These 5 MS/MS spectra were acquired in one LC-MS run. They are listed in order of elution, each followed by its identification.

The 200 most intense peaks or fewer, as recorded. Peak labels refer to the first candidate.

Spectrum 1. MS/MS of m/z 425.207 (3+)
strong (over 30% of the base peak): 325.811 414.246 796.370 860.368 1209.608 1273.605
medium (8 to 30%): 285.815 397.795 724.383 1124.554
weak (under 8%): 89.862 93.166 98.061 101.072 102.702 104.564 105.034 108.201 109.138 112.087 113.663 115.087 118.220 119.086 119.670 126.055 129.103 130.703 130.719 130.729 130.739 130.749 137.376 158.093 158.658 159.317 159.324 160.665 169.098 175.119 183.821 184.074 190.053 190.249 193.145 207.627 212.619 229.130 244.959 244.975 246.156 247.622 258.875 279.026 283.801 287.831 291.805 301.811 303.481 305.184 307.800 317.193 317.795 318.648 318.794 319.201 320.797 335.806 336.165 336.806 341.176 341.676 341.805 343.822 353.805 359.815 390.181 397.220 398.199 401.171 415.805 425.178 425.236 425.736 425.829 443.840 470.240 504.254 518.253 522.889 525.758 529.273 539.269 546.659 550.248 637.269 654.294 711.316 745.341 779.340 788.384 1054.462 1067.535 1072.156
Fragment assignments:
101.072 → immonium Q
112.087 → immonium R-NH3
158.093 → y1-NH3
175.119 → y1
190.053 → b1
207.627 → y4(2+)
229.130 → y2-NH3
246.156 → y2
317.193 → y3
397.220 → y4-NH3
414.246 → y4
470.240 → y8-NH3(2+)
529.273 → y5
550.248 → b9(2+)
745.341 → b5
796.370 → b6-CH4SO
860.368 → b6
1067.535 → y9-NH3
1273.605 → precursor
Leading candidate: [Acetyl]-M[Oxidation]QRRDDPAAR - 0.99
Intensity explained: 47%
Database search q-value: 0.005
Species: Homo sapiens
Precursor neutral mass: 1272.599 Da
Order taken from the database: Q2-D5

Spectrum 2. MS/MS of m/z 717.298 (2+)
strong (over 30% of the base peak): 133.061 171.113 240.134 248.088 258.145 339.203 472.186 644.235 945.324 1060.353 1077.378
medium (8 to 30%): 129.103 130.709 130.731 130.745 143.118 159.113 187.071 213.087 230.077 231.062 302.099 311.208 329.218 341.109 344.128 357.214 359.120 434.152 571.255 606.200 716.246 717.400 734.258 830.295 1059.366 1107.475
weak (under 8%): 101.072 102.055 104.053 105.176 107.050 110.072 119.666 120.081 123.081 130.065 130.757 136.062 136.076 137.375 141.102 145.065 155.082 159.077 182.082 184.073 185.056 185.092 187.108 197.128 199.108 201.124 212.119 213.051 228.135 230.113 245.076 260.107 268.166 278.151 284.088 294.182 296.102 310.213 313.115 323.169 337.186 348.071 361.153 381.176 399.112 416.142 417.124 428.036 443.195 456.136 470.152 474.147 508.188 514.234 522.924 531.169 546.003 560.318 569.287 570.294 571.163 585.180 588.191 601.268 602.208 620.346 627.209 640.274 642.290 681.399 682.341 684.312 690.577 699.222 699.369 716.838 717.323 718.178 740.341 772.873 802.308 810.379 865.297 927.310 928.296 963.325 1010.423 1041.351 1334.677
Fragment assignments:
101.072 → immonium Q
102.055 → immonium E
104.053 → immonium M
133.061 → y1
143.118 → a2
159.077 → int AS
159.113 → int SV-CO
171.113 → b2
185.092 → int PD-CO
187.071 → int GE
187.108 → int SV
197.128 → int VP
213.087 → int PD
230.077 → y2-H2O
231.062 → y2-NH3
240.134 → b3-H2O
245.076 → int ED
248.088 → y2
258.145 → b3
260.107 → int MQ
284.088 → int DGE-H2O
302.099 → int DGE
329.218 → a4
339.203 → b4-H2O
344.128 → int PDM
357.214 → b4
359.120 → y3-H2O
416.142 → y4-H2O
417.124 → y4-NH3
434.152 → y4
443.195 → int VPDM
472.186 → int PDMQ
531.169 → y5-H2O
569.287 → b6
570.294 → b6+i
588.191 → y6-H2O
606.200 → y6
644.235 → int PDMQGD
734.258 → y7
810.379 → b8-H2O
865.297 → y8
1059.366 → y10-H2O
1060.353 → y10-NH3
1077.378 → y10
Leading candidate: VASVPDMQGDGEDN - 0.99
Intensity explained: 60%
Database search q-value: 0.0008
Species: Homo sapiens
Precursor neutral mass: 1432.581 Da
Order taken from the database: V1-A2, P5-D6, G9-D10, G11-E12

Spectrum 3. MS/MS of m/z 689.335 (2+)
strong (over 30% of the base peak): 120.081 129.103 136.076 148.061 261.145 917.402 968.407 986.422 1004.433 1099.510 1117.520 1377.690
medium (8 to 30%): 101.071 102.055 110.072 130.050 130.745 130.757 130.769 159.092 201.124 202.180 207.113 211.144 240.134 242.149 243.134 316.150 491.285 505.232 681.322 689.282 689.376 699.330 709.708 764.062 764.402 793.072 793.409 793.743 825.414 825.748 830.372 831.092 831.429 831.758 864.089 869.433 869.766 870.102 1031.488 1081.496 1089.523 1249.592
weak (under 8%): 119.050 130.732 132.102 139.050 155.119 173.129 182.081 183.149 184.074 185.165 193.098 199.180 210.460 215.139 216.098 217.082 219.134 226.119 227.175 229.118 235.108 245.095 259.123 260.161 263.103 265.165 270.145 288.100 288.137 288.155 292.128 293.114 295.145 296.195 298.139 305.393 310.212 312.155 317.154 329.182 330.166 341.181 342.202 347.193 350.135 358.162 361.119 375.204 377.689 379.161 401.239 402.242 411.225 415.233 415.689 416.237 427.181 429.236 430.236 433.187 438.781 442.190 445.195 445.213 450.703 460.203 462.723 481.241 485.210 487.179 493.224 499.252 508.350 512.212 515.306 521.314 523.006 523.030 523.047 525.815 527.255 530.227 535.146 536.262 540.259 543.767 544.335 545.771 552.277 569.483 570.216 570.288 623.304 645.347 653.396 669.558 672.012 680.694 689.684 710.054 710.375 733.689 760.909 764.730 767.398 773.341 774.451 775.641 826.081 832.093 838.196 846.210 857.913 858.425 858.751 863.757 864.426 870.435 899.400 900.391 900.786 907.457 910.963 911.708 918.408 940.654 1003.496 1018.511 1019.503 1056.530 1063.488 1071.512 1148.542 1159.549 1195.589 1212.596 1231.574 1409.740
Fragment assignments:
101.071 → immonium Q
102.055 → immonium E
130.050 → y1-H2O
148.061 → y1
240.134 → b2
243.134 → y2-H2O
261.145 → y2
270.145 → int SSI-H2O
288.155 → int SSI
341.181 → b3
401.239 → int SSIL
402.242 → int SSIL+i
415.689 → b8(2+)
481.241 → b5-H2O
499.252 → b5
552.277 → b6-H2O
570.288 → b6
681.322 → b7-H2O
699.330 → b7
830.372 → b8
899.400 → b9-H2O
917.402 → b9
918.408 → b9+i
986.422 → b10-H2O
1004.433 → b10
1089.523 → a11
1099.510 → b11-H2O
1117.520 → b11
1212.596 → b12-H2O
1249.592 → y12-NH3
Leading candidate: [Gln->pyro-Glu]-QKTGTAEMSSILE - 0.99
Intensity explained: 36%
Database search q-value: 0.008
Species: Homo sapiens
Precursor neutral mass: 1376.655 Da
Order taken from the database: Q1-K2, G4-T5

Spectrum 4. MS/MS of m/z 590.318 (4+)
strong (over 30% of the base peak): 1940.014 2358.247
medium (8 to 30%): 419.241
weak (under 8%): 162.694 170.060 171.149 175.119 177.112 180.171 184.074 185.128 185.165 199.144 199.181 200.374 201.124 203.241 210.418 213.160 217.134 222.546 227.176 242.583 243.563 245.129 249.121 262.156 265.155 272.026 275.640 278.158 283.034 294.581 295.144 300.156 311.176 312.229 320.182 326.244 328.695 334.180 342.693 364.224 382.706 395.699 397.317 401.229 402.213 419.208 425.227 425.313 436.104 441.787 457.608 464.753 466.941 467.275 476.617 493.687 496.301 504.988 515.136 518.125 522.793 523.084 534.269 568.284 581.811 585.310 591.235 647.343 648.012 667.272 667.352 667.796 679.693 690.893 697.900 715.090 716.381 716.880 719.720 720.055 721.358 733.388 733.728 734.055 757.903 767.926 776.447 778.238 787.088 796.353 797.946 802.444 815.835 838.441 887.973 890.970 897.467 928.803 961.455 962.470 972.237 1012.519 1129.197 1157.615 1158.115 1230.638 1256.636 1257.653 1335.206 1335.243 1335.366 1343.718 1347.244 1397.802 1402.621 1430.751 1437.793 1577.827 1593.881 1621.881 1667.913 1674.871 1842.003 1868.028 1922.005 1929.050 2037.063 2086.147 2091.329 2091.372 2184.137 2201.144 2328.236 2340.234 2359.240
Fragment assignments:
175.119 → y1
334.180 → b5-NH3(2+)
342.693 → b5(2+)
382.706 → b6-NH3(2+)
401.229 → y3-H2O
402.213 → y3-NH3
419.241 → y3
464.753 → b7(2+)
534.269 → y4
568.284 → b4-NH3
585.310 → b4
647.343 → b16(3+)
667.352 → b5-NH3
679.693 → b17(3+)
690.893 → b11-NH3(2+)
767.926 → b13-NH3(2+)
776.447 → b13(2+)
961.455 → y8
1230.638 → y10
1343.718 → y11
1397.802 → b11
1430.751 → y12
1437.793 → b12-NH3
1577.827 → y13
1621.881 → b14-NH3
1674.871 → y14
1922.005 → b16-H2O
1940.014 → b16
2037.063 → b17
2086.147 → y17
2184.137 → b18
2358.247 → precursor
2359.240 → precursor+i
Leading candidate: [Acetyl]-TERRVPFSLLRGPSWDPFR - 0.90
Intensity explained: 90%
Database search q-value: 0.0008
Species: Homo sapiens
Precursor neutral mass: 2357.243 Da
Order taken from the database: T1-E2, L10-R11, G12-P13, S14-W15

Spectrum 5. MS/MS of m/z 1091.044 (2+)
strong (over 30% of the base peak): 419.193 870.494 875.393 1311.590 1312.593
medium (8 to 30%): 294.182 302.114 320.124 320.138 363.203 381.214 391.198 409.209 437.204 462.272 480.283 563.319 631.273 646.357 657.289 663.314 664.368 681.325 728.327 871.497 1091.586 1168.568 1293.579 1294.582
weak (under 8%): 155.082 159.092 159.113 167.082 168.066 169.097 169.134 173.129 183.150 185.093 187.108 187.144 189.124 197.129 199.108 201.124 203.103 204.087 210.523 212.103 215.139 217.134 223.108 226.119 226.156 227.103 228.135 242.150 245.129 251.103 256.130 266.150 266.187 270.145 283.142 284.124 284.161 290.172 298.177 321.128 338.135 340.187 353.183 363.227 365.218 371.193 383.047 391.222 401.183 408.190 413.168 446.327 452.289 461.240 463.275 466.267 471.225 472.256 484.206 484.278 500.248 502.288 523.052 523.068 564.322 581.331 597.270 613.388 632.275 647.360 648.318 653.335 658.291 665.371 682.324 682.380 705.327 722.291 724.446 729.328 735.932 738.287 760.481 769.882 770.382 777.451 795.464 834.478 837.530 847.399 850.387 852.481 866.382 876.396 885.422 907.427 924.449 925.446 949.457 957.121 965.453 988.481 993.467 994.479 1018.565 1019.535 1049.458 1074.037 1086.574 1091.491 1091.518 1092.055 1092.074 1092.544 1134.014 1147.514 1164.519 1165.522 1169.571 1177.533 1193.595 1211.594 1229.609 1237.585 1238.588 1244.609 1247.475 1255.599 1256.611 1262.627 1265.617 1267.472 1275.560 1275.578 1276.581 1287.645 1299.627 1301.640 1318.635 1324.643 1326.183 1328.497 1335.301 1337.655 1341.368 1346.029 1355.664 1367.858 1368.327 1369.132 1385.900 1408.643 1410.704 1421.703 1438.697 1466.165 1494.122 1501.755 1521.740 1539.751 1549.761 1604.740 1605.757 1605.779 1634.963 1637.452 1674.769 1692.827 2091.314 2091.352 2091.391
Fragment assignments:
189.124 → y2
223.108 → a2
251.103 → b2
266.150 → int SVP-H2O
284.124 → int PEG
284.161 → int SVP
290.172 → y3
294.182 → int PPV
320.124 → b3-H2O
321.128 → b3-H2O+i
338.135 → b3
371.193 → int SSVP
381.214 → int PPVS
391.222 → y4
409.209 → a4
413.168 → int PEGE
419.193 → b4-H2O
437.204 → b4
471.225 → int PFPE
480.283 → int PPVSV
484.206 → int PEGEA
484.278 → int PVSVT
581.331 → int PPVSVT
631.273 → int PEGEAF
632.275 → int PEGEAF+i
653.335 → a6
657.289 → int PFPEGE
658.291 → int PFPEGE+i
663.314 → b6-H2O
681.325 → b6
682.324 → b6+i
852.481 → y9-H2O
870.494 → y9
871.497 → y9+i
907.427 → b8
1164.519 → b11
1165.522 → b11+i
1293.579 → b12-H2O
1294.582 → b12-H2O+i
1311.590 → b12
1312.593 → b12+i
1408.643 → b13
Leading candidate: YSSVPFPEGEAFPPVSVTTLG - 0.99
Intensity explained: 47%
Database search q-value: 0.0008
Species: Homo sapiens
Precursor neutral mass: 2180.073 Da
Order taken from the database: Y1-S2, P5-F6, P7-E8, G9-A11, P14-V17, L20-G21

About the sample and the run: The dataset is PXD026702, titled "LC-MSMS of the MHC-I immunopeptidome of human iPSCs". The sample comes from Homo sapiens. Protease treatment was omitted before the peptides were measured. Mass spectrometer used: Q Exactive HF.